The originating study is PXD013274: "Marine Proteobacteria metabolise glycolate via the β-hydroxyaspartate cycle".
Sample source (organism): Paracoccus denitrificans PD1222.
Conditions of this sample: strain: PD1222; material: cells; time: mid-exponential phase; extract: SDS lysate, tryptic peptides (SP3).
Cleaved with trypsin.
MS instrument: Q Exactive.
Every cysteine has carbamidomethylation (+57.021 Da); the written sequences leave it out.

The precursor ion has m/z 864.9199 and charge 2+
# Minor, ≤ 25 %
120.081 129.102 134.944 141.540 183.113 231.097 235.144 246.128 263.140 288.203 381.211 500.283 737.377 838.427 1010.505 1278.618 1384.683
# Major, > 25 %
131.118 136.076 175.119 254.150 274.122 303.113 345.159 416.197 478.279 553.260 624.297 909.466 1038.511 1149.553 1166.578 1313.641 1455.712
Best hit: LCAAFQEATLAGDYAK
Conf.: very strong
Theoretical neutral mass: 1727.8189 Da | Explained intensity: 67% | Bond coverage: 11 of 15 | Species: Paracoccus denitrificans | Neutral mass: 1727.825 Da | Stretches of unproven order: L1-C2, G12-D13, Y14-K16
Peak assignments: b_3 at 345.159, b_2 at 274.122, y_5 at 553.260, y_10 at 1038.511, int. CAA at 303.113, y_12 at 1313.641, y_6 at 624.297, y_11 at 1166.578, y_9 at 909.466, y_14 at 1455.712, b_4 at 416.197, y_11-NH3 at 1149.553, imm. Y at 136.076, y_7 at 737.377, y_8 at 838.427, y_13 at 1384.683, imm. F at 120.081, a_2 at 246.128, y_3 at 381.211, y_1-H2O at 129.102